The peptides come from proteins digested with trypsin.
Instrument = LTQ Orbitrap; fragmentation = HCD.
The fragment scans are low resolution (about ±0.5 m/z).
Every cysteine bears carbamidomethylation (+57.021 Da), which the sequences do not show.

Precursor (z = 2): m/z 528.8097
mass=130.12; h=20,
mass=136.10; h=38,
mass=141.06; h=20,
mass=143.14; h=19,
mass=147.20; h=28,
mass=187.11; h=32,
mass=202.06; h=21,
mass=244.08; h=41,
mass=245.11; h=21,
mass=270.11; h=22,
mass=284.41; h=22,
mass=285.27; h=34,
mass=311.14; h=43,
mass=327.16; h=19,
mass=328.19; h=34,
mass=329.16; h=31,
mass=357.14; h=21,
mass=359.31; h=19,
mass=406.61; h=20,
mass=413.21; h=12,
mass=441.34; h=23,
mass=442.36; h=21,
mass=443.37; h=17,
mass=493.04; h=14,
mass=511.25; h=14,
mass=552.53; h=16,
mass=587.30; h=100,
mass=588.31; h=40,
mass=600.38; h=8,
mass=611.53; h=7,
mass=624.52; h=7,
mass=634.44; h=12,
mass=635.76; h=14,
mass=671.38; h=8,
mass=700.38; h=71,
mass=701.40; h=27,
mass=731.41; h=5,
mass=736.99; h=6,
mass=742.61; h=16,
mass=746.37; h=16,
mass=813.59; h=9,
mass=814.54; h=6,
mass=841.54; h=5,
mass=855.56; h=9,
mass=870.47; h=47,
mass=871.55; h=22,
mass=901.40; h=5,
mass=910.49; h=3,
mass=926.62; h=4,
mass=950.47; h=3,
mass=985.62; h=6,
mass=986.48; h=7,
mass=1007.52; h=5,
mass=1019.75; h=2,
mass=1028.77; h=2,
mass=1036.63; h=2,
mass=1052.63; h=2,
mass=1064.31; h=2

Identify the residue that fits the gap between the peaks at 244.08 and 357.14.
Observed 113.06, residue mass 113.08, matched to leucine or isoleucine (L/I).

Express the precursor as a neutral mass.
1055.605 Da. Working: subtract the proton mass 1.00728 from the m/z, then multiply by 2.

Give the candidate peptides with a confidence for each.
* ADGLLPMVLK, 99%

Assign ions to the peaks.
130.12 → y1-NH3
147.20 → y1
187.11 → b2
244.08 → b3
357.14 → b4
359.31 → y3
587.30 → y5
588.31 → y5+i
700.38 → y6
701.40 → y6+i
813.59 → y7
814.54 → y7+i
870.47 → y8
871.55 → y8+i
910.49 → b9
985.62 → y9